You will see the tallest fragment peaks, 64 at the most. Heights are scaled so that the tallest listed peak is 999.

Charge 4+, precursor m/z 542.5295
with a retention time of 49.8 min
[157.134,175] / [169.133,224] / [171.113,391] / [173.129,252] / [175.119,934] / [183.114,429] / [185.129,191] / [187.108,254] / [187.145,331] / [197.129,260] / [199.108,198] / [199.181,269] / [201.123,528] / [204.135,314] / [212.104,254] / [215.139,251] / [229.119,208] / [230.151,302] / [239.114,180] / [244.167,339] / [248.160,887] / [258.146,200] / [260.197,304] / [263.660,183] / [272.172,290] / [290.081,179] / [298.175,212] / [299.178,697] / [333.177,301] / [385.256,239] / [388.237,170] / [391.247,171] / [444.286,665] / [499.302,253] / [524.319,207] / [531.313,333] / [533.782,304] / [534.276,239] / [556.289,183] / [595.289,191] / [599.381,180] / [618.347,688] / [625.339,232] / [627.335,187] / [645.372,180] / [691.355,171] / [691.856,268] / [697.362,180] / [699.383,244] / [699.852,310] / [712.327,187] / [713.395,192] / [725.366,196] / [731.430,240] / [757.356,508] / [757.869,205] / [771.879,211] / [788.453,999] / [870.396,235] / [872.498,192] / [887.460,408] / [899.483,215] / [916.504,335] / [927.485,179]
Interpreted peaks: y8 788.453; y2 248.160; y6 618.347; y4 444.286; y9 916.504; y5 531.313; y2-H2O 230.151; y13 2+ 691.856; y7 731.430; b5 625.339; y9-NH3 899.483; PVT internal 298.175; y14 2+ 771.879; GLS internal 258.146; y12 2+ 627.335; b3 391.247
Shortlist: {"[+26.0157]-HKVYAC[+57.0215]EVTHQGLSSPVTK": "85%"}
Precursor mass error: -0.1 ppm; Share of listed intensity explained: 32%; Backbone bonds with an ion: 11 of 18; Residues the ladder does not order: H1-V3, Y4-A5, V8-H10, P16-V17, T18-K19

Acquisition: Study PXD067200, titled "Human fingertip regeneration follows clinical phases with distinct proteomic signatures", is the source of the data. Taxonomy: Homo sapiens. Sample details: material: wound fluid; clinical group: fingertip amputation wound; treatment: silicone finger cap. Proteins were proteolysed with trypsin. The mass spectrometer was Q Exactive HF.